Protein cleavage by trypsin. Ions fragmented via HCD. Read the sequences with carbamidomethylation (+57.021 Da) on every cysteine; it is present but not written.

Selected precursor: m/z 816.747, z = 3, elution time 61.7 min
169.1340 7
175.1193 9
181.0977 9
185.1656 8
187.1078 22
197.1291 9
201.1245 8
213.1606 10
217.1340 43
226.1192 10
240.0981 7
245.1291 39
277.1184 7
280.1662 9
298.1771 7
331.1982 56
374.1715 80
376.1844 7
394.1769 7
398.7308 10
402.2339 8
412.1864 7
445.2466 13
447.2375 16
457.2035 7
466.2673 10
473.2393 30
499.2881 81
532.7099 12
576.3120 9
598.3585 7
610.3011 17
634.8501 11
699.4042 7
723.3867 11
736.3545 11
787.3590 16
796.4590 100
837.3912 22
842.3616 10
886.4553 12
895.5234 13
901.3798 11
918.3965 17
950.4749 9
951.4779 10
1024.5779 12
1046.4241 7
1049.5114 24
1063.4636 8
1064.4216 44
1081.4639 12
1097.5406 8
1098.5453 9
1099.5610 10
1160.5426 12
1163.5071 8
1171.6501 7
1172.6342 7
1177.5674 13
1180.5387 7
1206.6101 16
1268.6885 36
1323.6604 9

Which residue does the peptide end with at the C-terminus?
It is lysine (K).

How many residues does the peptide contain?
A total of 22 residues.

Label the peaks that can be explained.
* 169.1340 = VP-28 internal
* 197.1291 = VP internal
* 201.1245 = b2
* 217.1340 = PF-28 internal
* 245.1291 = PF internal
* 277.1184 = FE internal
* 280.1662 = VPT-18 internal
* 298.1771 = VPT internal
* 331.1982 = y3
* 374.1715 = PFE internal
* 376.1844 = FEV internal
* 394.1769 = MYV internal
* 398.7308 = y8^2
* 402.2339 = y4
* 466.2673 = PTVPA internal
* 473.2393 = VPFE internal
* 499.2881 = y5
* 598.3585 = y6
* 634.8501 = y12^2
* 699.4042 = y7
* 787.3590 = b7
* 796.4590 = y8
* 895.5234 = y9
* 901.3798 = b8-17
* 918.3965 = b8
* 1024.5779 = y10
* 1063.4636 = b9-18
* 1064.4216 = b9-17
* 1081.4639 = b9
* 1163.5071 = b10-17
* 1171.6501 = y11
* 1180.5387 = b10
* 1268.6885 = y12

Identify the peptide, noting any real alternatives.
1. VTQQTNDMYVPFEVPTVPAPSK [99%]

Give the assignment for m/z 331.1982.
m/z 331.1982 is assigned as y3, that is, the last 3 residues (PSK), charge 1+.

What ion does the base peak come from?
m/z 796.4590 represents y8, namely the last 8 residues (PTVPAPSK), charge 1+.

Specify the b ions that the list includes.
b2, b7, b8, b9 and b10.

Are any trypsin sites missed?
No site was missed.